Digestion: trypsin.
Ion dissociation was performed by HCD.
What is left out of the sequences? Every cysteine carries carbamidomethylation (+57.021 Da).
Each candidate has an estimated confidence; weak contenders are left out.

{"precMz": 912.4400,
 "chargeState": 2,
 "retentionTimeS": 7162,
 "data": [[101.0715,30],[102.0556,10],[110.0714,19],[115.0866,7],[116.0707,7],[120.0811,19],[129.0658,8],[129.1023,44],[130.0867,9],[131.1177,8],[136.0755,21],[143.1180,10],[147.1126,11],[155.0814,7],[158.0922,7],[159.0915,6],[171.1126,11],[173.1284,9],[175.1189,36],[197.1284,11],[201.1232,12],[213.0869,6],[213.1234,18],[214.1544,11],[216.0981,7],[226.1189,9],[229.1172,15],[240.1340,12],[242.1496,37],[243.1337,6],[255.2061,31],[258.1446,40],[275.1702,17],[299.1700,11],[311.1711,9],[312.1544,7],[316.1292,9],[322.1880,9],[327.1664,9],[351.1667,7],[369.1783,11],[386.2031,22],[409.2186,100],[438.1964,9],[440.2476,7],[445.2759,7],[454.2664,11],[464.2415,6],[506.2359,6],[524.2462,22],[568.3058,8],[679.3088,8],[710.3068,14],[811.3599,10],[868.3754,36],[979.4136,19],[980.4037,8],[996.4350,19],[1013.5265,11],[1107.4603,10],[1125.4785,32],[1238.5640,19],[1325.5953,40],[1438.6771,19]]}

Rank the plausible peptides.
SGLQLSLEQGTGEN(+0.98)SFR 0.99

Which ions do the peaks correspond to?
409.22 = y3, 1325.60 = y12, 258.14 = b3, 242.15 = internal LQ, 175.12 = y1, 868.38 = y8, 1125.48 = y10, 101.07 = imm Q, 386.20 = b4, 524.25 = y4, 120.08 = imm F, 996.44 = y9, 1438.68 = y13, 979.41 = y9-NH3, 1238.56 = y11, 710.31 = y6, 201.12 = internal LS, 240.13 = b3-H2O, 299.17 = internal GLQ, 369.18 = b4-NH3, 171.11 = internal GL, 214.15 = internal LQ-CO, 1013.53 = b10, 102.06 = imm E, 143.12 = internal GL-CO, 1107.46 = y10-H2O, 811.36 = y7, 173.13 = internal LS-CO, 322.19 = y2, 568.31 = b6-H2O, 216.10 = internal GTG, 158.09 = y1-NH3, 243.13 = internal LE, 506.24 = y4-H2O

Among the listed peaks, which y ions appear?
y1, y2, y3, y4, y6, y7, y8, y9, y10, y11, y12 and y13.

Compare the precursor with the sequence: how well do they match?
The calculated m/z is 912.4421, so the error is -2.3 ppm.

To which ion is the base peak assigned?
m/z 409.2186 is identified as y3, representing the last 3 residues (SFR), charge 1+.